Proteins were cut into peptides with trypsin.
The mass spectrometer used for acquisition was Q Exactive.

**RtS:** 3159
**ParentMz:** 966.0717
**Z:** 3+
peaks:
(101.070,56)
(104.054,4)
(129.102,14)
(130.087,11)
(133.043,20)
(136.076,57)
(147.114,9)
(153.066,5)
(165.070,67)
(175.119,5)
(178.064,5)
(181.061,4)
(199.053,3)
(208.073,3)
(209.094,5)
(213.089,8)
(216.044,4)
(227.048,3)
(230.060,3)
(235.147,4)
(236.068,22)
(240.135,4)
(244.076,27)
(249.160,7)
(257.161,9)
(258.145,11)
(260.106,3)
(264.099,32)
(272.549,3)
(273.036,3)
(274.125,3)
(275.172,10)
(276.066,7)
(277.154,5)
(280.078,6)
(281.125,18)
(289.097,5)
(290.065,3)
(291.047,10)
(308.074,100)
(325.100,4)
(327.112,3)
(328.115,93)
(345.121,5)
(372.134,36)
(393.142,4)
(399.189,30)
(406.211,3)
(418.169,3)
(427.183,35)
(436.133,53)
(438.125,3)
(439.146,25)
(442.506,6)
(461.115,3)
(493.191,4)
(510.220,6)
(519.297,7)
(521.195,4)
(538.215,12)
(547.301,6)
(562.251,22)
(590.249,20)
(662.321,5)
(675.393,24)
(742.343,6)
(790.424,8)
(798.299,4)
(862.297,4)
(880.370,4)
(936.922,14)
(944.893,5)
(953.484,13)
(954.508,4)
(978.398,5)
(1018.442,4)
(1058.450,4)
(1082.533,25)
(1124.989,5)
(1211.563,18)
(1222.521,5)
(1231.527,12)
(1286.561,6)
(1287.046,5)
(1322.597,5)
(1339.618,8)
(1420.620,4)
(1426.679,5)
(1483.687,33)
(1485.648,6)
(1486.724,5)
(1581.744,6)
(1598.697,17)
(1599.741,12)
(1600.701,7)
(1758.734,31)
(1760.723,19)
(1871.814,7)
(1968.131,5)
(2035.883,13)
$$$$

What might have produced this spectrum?
* M[Oxidation]C[Carbamidomethyl]QPDDVYLC[Carbamidomethyl]DGSQEEYDRLMQK | near certain, 99%

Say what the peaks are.
b2 (308.074); int. PDD (328.115); Y immonium (136.076); Q immonium (101.070); b3 (436.133); b3-CH4SO (372.134); int. PDDV (427.183); y12 (1483.687); y14 (1758.734); b2-CH4SO (244.076); y8 (1082.533); y5 (675.393); C(cam) immonium (133.043); y9 (1211.563); y13 (1598.697); y1-H2O (129.102); y7 (953.484); y1-NH3 (130.087); y2-NH3 (258.145); y2 (275.172); y1 (147.114); y2-H2O (257.161); y6 (790.424); y10 (1339.618); y15 (1871.814); y4 (519.297); y21-NH3++ (1286.561); y12++ (742.343); a2 (280.078); y11 (1426.679); y18++ (1124.989); y10-NH3 (1322.597); y20-NH3++ (1222.521); b7 (862.297); M immonium (104.054); int. DDVY (493.191); y3 (406.211); b2-H2O (290.065)

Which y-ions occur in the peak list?
y1, y2, y3, y4, y5, y6, y7, y8, y9, y10, y11, y12, y13, y14, y15 and y18.

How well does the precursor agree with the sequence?
The theoretical value, m/z 966.0679, yields a relative error of +3.9 ppm.

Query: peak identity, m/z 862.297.
That's b7 at m/z 862.297, in other words the first 7 residues (MCQPDDV), charge 1+.